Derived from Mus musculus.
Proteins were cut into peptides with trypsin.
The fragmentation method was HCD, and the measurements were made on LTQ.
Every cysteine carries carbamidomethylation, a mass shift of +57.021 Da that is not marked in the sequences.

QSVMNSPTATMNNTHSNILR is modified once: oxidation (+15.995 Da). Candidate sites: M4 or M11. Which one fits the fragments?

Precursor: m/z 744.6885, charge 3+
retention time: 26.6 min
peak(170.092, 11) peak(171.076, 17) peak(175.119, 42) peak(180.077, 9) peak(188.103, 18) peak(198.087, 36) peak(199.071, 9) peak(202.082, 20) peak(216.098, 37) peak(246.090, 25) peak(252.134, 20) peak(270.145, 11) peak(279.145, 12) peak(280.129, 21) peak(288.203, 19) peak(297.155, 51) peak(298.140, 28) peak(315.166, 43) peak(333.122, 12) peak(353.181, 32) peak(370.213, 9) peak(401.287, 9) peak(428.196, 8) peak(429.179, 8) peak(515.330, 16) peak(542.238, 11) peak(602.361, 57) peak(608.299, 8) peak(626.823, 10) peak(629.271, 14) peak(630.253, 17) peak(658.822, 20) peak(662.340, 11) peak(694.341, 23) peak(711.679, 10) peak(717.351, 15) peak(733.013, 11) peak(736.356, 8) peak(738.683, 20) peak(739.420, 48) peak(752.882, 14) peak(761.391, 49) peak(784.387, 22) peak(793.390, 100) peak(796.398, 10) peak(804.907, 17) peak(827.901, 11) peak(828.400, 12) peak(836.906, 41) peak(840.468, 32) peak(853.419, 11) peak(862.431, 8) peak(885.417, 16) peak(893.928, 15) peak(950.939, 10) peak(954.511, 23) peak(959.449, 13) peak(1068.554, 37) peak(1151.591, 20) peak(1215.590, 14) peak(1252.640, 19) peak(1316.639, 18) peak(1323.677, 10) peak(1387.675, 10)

The site is M11: QSVMNSPTATM[Oxidation]NNTHSNILR. M11 accounts for y12++ at 694.341, y14++ at 793.390 and y15++ at 836.906, which M4 cannot do.

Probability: 99%
What each peak is:
175.119  y1
288.203  y2
401.287  y3
515.330  y4
602.361  y5
739.420  y6
370.213  y6++
840.468  y7
954.511  y8
1068.554  y9
1215.590  y10
608.299  y10++
1316.639  y11
658.822  y11++
1387.675  y12
694.341  y12++
793.390  y14++
836.906  y15++
893.928  y16++
959.449  y17++
216.098  b2
315.166  b3
1151.591  y10-CH4SO
1252.640  y11-CH4SO
626.823  y11-CH4SO++
1323.677  y12-CH4SO
662.340  y12-CH4SO++
736.356  y13-NH3++
761.391  y14-CH4SO++
784.387  y14-H2O++
804.907  y15-CH4SO++
827.901  y15-H2O++
828.400  y15-NH3++
885.417  y16-NH3++
950.939  y17-NH3++
198.087  b2-H2O
199.071  b2-NH3
297.155  b3-H2O
298.140  b3-NH3
428.196  b4-H2O
429.179  b4-NH3
542.238  b5-H2O
629.271  b6-H2O
630.253  b6-NH3
188.103  a2
738.683  precursor-H2O+++
202.082  internal-NS
246.090  internal-MN
252.134  internal-PTA-H2O
270.145  internal-PTA
333.122  internal-MNS